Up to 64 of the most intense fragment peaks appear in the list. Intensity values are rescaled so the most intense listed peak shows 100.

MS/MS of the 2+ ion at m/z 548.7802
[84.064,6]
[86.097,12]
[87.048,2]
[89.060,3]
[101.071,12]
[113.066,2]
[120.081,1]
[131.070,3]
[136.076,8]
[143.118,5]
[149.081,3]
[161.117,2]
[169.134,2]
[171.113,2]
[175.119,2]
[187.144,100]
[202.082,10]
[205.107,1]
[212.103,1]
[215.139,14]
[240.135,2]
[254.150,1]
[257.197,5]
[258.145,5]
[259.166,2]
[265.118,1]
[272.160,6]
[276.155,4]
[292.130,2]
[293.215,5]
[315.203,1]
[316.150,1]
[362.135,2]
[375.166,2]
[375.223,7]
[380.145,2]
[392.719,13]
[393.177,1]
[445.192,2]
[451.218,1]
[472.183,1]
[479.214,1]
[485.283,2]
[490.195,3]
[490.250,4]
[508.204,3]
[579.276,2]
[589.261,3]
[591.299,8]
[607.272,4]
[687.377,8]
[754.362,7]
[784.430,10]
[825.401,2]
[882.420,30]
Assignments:
276.155,y2 +EK
375.223,y3 +V
490.250,y4 +D
591.299,y5 +T
754.362,y6 +Y
825.401,y7 +A
882.420,y8 +G
215.139,b2 +TL
272.160,b3 +G
258.145,y2-H2O
254.150,b3-H2O
187.144,a2
143.118,internal LG-CO
171.113,internal LG
265.118,internal YT
292.130,internal GAY
316.150,internal TDV
362.135,internal YTD-H2O
380.145,internal YTD
393.177,internal GAYT
445.192,internal TDVE
479.214,internal YTDV
86.097,imm(L/I)
136.076,imm(Y)
Peptide candidates:
- TLGAYTDVEK - 99%
Modified residues: none | Chemical formula: C48H77N11O18 | Intensity explained: 66% | Cleavages seen: 7 of 9 | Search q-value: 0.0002 | Protein: Large ribosomal subunit protein uL4 C-terminal domain-containing protein (LOC112275957, A9RI50) | Observed mass: 1095.546 Da

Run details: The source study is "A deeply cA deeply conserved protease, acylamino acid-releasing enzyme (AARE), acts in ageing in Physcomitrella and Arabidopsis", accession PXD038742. The sample: organism: Physcomitrella patens. The digesting enzyme was trypsin. Instrument for these spectra: Q Exactive.